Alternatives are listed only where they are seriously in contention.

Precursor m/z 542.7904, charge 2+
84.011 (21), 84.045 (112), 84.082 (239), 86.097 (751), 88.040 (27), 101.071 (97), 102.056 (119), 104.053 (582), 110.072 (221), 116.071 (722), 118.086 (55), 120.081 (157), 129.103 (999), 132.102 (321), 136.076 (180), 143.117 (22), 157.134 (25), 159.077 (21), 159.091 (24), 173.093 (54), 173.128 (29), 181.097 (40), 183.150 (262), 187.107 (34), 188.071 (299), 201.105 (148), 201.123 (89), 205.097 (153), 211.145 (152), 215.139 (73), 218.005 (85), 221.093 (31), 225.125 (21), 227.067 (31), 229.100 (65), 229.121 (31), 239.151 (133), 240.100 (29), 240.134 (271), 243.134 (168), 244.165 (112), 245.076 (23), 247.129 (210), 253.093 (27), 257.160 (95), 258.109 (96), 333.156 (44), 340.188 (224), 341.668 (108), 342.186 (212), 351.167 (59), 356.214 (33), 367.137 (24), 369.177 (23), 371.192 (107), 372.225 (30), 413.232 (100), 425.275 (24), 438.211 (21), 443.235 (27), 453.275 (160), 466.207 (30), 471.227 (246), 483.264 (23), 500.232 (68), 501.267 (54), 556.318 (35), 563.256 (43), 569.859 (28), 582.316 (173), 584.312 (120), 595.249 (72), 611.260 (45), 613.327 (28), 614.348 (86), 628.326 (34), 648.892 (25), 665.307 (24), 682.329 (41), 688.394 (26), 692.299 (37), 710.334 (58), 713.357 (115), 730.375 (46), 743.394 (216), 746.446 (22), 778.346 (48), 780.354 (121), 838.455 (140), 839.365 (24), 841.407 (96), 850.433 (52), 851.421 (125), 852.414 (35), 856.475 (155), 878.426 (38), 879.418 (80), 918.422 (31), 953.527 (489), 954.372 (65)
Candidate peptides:
  MPIEIEQKP [99%]
Modifications: none; Elemental formula: C48H81N11O15S; Theoretical neutral mass: 1083.5634 Da; Matched intensity: 48%; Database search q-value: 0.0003; Protein match: RNA polymerase II-associated protein 3 (RPAP3, Q9H6T3); Protein positions: 526-534; Taxon: Homo sapiens; Neutral mass: 1083.566 Da; Order not shown by the fragments: none
Fragment ions: 84.045 = imm. E-H2O | 84.082 = imm. K-NH3 | 86.097 = imm. L/I | 101.071 = imm. Q | 102.056 = imm. E | 104.053 = imm. M | 116.071 = y1 | 201.105 = a2 | 229.100 = b2 | 244.165 = y2 | 340.188 = int(PIE) | 342.186 = b3 | 371.192 = int(IEQ) | 372.225 = y3 | 443.235 = a4 | 453.275 = int(PIEI) | 471.227 = b4 | 483.264 = y4-H2O | 500.232 = int(EIEQ) | 501.267 = y4 | 556.318 = a5 | 582.316 = int(PIEIE) | 584.312 = b5 | 614.348 = y5 | 713.357 = b6 | 743.394 = y6 | 838.455 = y7-H2O | 841.407 = b7 | 856.475 = y7 | 953.527 = y8

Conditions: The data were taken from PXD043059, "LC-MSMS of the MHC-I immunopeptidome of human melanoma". Sample from Homo sapiens. Sample conditions: extract: MHC class I immunoprecipitated peptides. No enzymatic digestion preceded the measurement of these peptides. Mass spectrometer used: orbitrap.